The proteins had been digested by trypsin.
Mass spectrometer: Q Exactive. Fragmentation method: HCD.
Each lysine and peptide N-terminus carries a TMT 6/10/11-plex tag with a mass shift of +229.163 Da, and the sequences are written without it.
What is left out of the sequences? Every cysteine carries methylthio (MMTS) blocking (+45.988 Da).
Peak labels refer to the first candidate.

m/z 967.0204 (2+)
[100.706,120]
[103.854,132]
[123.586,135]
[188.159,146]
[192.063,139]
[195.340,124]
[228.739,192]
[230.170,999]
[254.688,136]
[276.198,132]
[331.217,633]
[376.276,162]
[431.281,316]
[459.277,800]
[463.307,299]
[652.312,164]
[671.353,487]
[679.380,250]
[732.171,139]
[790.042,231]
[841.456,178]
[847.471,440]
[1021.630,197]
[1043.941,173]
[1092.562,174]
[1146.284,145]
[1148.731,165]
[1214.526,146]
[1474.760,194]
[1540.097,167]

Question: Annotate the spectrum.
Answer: 376.276 -> y1 +K, 463.307 -> y2 +S, 679.380 -> y4 +SE, 847.471 -> y6 +PA, 1092.562 -> y9 +GST, 1474.760 -> y13, 331.217 -> b1 +T, 459.277 -> b2 +Q, 671.353 -> b4 +PD, 841.456 -> b6 +VA, 431.281 -> a2, 230.170 -> tag ion

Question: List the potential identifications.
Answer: TQPDVAGSTPASESK (high, 99%)

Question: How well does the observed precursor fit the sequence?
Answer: Taking 967.0176 as the calculated m/z, the error equals +2.9 ppm.

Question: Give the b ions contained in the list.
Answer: b1, b2, b4 and b6.

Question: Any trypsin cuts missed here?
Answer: None.